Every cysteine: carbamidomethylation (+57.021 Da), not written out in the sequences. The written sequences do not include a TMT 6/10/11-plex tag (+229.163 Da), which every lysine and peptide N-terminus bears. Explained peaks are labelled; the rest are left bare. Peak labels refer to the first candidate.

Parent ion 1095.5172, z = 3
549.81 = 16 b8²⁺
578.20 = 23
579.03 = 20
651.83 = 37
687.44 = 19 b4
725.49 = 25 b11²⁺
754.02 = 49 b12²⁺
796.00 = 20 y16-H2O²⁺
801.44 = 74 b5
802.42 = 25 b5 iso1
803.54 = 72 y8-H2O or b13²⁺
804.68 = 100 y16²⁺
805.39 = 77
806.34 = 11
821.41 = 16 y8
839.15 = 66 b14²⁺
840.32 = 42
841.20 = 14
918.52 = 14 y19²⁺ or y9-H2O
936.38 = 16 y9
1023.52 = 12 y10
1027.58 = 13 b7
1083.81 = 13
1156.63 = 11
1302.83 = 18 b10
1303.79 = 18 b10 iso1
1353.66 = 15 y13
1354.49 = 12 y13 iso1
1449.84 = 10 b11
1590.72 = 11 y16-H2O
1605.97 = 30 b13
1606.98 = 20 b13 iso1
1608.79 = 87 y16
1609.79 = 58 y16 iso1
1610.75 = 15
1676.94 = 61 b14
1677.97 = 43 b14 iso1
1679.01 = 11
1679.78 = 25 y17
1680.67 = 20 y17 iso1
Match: LCALNPEAGFFGVAPGTSNESN(deam)GNAMAAMR - 85%; else anything else - 15%
Mods: deamidation on N22 | Formula: C136[13C]4H219N38[15N]O46S3 | Monoisotopic mass: 3283.5263 Da | Precursor mass error: +1.1 ppm | Matched intensity: 78% | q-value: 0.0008 | Residues the ladder does not order: L1-L4, P6-E7, G9-F10, P15-T17, S18-E20, G23-R30

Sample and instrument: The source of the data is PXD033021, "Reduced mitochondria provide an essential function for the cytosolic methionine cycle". Sample: Paratrimastix pyriformis. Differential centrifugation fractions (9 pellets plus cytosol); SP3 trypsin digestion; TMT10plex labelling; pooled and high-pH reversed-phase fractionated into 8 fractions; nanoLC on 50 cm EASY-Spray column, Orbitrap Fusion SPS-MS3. Sample details: material: cells; tmt channels: differential centrifugation subcellular fractions (LOPIT). Protease: trypsin. Instrument: Orbitrap Fusion (fragmentation by CID). MS2 resolution: low (0.5 m/z tolerance).